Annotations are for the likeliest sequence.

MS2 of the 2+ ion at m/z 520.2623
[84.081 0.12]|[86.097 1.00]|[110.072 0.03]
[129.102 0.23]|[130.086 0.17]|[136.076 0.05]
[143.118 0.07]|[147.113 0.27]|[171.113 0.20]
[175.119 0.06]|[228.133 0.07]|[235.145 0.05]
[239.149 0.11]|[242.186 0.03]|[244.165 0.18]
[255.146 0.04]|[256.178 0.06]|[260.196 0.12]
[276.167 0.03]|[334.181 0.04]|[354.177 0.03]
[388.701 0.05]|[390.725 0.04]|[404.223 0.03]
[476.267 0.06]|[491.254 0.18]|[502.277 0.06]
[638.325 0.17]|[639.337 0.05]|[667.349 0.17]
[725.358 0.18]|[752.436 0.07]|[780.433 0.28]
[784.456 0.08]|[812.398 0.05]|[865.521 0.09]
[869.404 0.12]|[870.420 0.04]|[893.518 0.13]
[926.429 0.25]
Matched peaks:
mz,ion
175.119,y1
276.167,y2
404.223,y3
491.254,y4
638.325,y5
725.358,y6
812.398,y7
869.404,y8
926.429,y9
171.113,b2
228.133,b3
354.177,y6-H2O 2+
143.118,a2
86.097,imm L/I
Possible sequences:
1) LGGSSFSQTR, probability 0.99
Precursor error: +0.6 ppm
Share of listed intensity explained: 48%
Bond coverage: 9 of 9
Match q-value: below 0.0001
Observed mass: 1038.510 Da
Order taken from the database: none

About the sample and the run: organism=Maribacter sp. MAR_2009_72. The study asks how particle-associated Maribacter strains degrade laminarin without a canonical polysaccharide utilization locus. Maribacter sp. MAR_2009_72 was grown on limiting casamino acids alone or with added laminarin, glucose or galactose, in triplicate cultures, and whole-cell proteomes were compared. Cells pelleted, bead-beating lysis, short SDS-PAGE run, in-gel trypsin digestion, C18 desalting; EASY-nLC 1200 with self-packed C18 column, 85 min gradient, Q Exactive HF data-dependent top 15 acquisition, label-free quantification. Conditions of this sample: strain: MAR_2009_72 (DSM 29384); material: cells; medium: HaHa_100V with 0.3 g/L casamino acids; treatment: galactose; dose: 2 g/L; time: harvest at OD600 0.25. Protease: trypsin. Precursors were fragmented using HCD; instrument: Q Exactive HF.